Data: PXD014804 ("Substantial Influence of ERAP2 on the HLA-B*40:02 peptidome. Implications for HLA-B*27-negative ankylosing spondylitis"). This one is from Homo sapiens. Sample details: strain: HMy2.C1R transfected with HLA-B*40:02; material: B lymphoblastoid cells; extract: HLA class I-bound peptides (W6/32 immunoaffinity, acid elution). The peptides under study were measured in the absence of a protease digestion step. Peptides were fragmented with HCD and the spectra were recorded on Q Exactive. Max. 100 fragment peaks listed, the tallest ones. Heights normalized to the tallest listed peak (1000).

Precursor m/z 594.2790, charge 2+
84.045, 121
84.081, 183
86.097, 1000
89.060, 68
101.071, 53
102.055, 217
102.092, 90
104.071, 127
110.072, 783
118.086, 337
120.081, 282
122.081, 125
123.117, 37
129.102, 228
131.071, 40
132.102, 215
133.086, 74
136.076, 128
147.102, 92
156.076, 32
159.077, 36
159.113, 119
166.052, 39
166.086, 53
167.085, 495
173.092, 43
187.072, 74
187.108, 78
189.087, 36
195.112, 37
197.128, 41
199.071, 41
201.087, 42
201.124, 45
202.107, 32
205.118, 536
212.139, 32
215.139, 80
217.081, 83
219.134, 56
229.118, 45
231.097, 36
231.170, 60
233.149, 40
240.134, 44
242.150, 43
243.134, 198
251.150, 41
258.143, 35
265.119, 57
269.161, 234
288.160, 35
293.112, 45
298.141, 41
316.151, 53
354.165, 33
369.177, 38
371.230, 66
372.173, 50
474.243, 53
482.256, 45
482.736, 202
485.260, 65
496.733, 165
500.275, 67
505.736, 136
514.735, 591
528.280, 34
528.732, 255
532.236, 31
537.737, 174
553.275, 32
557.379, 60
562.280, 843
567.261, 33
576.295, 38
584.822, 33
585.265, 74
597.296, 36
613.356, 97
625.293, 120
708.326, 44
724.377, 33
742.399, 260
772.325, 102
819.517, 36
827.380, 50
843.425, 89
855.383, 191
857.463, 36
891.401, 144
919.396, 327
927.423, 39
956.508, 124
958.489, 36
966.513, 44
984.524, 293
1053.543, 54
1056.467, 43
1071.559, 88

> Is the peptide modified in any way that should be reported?
Yes, it is modified: cyclisation to pyroglutamate on the N-terminus and oxidation on M6.

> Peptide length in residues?
It has 9 residues.

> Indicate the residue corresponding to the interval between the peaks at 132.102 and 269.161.
The gap amounts to 137.059; the matching residue is histidine (H) at residue mass 137.059.

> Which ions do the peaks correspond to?
  132.102 y1
  269.161 y2
  474.243 y7 2+
  354.165 b3
  625.293 b5
  772.325 b6
  919.396 b7
  1056.467 b8
  528.732 b8 2+
  251.150 y2-H2O
  84.045 a1
  597.296 a5
  891.401 a7
  562.280 prec-CH4SO 2+
  86.097 immonium L/I
  101.071 immonium Q
  102.055 immonium E
  110.072 immonium H
  120.081 immonium F

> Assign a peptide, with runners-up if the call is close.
{"(pyro)-QEIRDM(ox)FHL": "confident"}

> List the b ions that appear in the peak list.
b3, b5, b6, b7 and b8.

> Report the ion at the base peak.
m/z 86.097 is assigned as immonium L/I, that is, the immonium ion of leucine or isoleucine.

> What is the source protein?
Uridine-cytidine kinase 1 (UCK1, Q9HA47), residues 146 to 154.